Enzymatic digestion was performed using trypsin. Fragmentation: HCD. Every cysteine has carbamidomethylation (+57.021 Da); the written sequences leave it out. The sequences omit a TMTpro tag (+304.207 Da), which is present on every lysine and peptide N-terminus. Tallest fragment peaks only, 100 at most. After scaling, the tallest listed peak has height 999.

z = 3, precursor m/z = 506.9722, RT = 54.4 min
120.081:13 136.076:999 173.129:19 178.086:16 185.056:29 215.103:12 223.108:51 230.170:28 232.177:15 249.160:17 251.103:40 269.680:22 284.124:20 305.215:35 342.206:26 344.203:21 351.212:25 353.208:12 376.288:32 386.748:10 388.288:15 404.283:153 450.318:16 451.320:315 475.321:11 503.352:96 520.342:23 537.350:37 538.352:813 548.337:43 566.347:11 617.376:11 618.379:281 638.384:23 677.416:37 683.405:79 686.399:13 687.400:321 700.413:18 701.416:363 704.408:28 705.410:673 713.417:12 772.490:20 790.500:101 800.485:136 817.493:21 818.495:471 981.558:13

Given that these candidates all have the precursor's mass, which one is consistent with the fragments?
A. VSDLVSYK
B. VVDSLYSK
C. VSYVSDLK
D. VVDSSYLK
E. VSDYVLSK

B

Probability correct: 0.99
Interpreted peaks: 451.320 is y1 | 538.352 is y2 | 269.680 is y2^2+ | 701.416 is y3 | 351.212 is y3^2+ | 404.283 is b1 | 503.352 is b2 | 618.379 is b3 | 705.410 is b4 | 818.495 is b5 | 981.558 is b6 | 520.342 is y2-18 | 683.405 is y3-18 | 342.206 is y3-18^2+ | 687.400 is b4-18 | 800.485 is b5-18 | 376.288 is a1 | 677.416 is a4 | 790.500 is a5 | 215.103 is VD internal | 223.108 is YS-28 internal | 251.103 is YS internal | 136.076 is Imm-Y | 305.215 is whole tag